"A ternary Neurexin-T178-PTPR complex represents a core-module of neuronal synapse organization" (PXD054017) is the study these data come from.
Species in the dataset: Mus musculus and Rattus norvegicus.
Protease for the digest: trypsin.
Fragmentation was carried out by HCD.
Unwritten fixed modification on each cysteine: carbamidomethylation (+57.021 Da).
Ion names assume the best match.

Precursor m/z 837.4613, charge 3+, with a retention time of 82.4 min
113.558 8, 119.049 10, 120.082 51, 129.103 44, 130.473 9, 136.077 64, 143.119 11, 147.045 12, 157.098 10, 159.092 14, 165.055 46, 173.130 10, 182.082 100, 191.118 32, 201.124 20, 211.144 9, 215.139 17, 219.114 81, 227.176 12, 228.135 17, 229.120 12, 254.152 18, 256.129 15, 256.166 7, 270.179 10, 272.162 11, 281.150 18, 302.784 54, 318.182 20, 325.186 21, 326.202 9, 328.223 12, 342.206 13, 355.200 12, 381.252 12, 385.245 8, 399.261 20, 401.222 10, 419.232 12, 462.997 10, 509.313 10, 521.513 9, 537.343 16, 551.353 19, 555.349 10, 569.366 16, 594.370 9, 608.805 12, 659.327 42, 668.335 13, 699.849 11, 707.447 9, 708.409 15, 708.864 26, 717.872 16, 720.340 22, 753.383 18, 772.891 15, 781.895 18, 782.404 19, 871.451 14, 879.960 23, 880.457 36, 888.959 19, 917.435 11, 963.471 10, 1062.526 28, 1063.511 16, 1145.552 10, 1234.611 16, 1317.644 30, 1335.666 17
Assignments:
Imm-F: 120.082
internal VG-CO: 129.103
Imm-Y: 136.077
internal VG: 157.098
Imm-W: 159.092
internal VT-CO: 173.130
y1: 182.082
a2: 191.118
internal VT: 201.124
internal LT: 215.139
b2: 219.114
internal LL: 227.176
internal VAG: 228.135
internal VTA-H2O: 254.152
internal VGV: 256.166
internal VTA: 272.162
y2: 281.150
b3: 318.182
internal LTL: 328.223
internal GLTL: 385.245
internal TLLA: 399.261
b4-H2O: 401.222
b4: 419.232
b11-H2O++: 608.805
b12-H2O++: 659.327
b12++: 668.335
b13-H2O++: 708.864
b13++: 717.872
b6: 720.340
b14++: 753.383
b15-H2O++: 772.891
b15++: 781.895
b15++ isotope: 782.404
b17-H2O++: 879.960
b17-NH3++: 880.457
b17++: 888.959
b8: 963.471
b9: 1062.526
b10-H2O: 1145.552
b11: 1234.611
b12-H2O: 1317.644
b12: 1335.666
Call: AFVTDWDKVTATVAGLTLLAVGVY
Confidence in the match: 0.99
Calculated mass: 2509.3468 Da
Backbone bonds with an ion: 14 of 23